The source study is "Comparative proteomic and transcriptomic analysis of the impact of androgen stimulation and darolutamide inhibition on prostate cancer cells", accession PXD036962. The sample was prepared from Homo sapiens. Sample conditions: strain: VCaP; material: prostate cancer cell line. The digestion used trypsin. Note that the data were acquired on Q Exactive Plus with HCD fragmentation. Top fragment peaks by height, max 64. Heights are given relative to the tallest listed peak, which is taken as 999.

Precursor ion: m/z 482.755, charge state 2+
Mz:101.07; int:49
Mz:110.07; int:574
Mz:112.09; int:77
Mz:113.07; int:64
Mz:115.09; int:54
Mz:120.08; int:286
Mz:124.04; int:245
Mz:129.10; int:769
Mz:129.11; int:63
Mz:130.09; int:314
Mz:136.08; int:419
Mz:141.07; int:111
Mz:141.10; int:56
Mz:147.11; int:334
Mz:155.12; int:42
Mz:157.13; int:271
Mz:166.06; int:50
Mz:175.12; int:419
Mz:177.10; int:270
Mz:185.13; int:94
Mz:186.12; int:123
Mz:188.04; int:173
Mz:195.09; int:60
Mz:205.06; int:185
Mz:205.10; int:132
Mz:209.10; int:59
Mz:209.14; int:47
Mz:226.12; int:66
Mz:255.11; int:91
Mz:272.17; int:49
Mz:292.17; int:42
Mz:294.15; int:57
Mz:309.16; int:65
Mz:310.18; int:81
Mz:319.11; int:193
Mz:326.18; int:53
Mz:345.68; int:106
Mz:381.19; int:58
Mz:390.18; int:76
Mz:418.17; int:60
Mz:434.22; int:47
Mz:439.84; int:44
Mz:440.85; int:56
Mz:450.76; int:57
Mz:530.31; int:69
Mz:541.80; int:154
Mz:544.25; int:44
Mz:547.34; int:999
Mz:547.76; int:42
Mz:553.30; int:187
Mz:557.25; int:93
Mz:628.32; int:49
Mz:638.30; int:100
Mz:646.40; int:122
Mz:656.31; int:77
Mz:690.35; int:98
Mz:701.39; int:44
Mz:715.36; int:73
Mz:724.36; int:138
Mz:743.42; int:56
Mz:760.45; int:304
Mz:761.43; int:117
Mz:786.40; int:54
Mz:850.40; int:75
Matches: {"GM(ox)NVPFKR": "secure, 99%"}
Elemental formula: C42H69N13O11S | Cleavages seen: 4 of 7 | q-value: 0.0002 | Protein's organism: Homo sapiens | Neutral mass: 963.495 Da
Peak assignments:
Mz:101.07; int:49; ion:unknown
Mz:110.07; int:574; ion:unknown
Mz:112.09; int:77; ion:R-NH3 immonium
Mz:113.07; int:64; ion:unknown
Mz:115.09; int:54; ion:unknown
Mz:120.08; int:286; ion:F immonium
Mz:124.04; int:245; ion:unknown
Mz:129.10; int:769; ion:unknown
Mz:129.11; int:63; ion:unknown
Mz:130.09; int:314; ion:unknown
Mz:136.08; int:419; ion:unknown
Mz:141.07; int:111; ion:b2-CH4SO+
Mz:141.10; int:56; ion:unknown
Mz:147.11; int:334; ion:unknown
Mz:155.12; int:42; ion:unknown
Mz:157.13; int:271; ion:unknown
Mz:166.06; int:50; ion:unknown
Mz:175.12; int:419; ion:y1+
Mz:177.10; int:270; ion:unknown
Mz:185.13; int:94; ion:unknown
Mz:186.12; int:123; ion:unknown
Mz:188.04; int:173; ion:unknown
Mz:195.09; int:60; ion:unknown
Mz:205.06; int:185; ion:b2+
Mz:205.10; int:132; ion:unknown
Mz:209.10; int:59; ion:unknown
Mz:209.14; int:47; ion:unknown
Mz:226.12; int:66; ion:unknown
Mz:255.11; int:91; ion:b3-CH4SO+
Mz:272.17; int:49; ion:unknown
Mz:292.17; int:42; ion:unknown
Mz:294.15; int:57; ion:unknown
Mz:309.16; int:65; ion:unknown
Mz:310.18; int:81; ion:unknown
Mz:319.11; int:193; ion:b3+
Mz:326.18; int:53; ion:unknown
Mz:345.68; int:106; ion:unknown
Mz:381.19; int:58; ion:unknown
Mz:390.18; int:76; ion:a4+
Mz:418.17; int:60; ion:b4+
Mz:434.22; int:47; ion:unknown
Mz:439.84; int:44; ion:unknown
Mz:440.85; int:56; ion:unknown
Mz:450.76; int:57; ion:prec-CH4SO++
Mz:530.31; int:69; ion:y4-NH3+
Mz:541.80; int:154; ion:unknown
Mz:544.25; int:44; ion:unknown
Mz:547.34; int:999; ion:y4+
Mz:547.76; int:42; ion:unknown
Mz:553.30; int:187; ion:unknown
Mz:557.25; int:93; ion:unknown
Mz:628.32; int:49; ion:unknown
Mz:638.30; int:100; ion:unknown
Mz:646.40; int:122; ion:y5+
Mz:656.31; int:77; ion:unknown
Mz:690.35; int:98; ion:unknown
Mz:701.39; int:44; ion:unknown
Mz:715.36; int:73; ion:unknown
Mz:724.36; int:138; ion:unknown
Mz:743.42; int:56; ion:y6-NH3+
Mz:760.45; int:304; ion:y6+
Mz:761.43; int:117; ion:unknown
Mz:786.40; int:54; ion:unknown
Mz:850.40; int:75; ion:unknown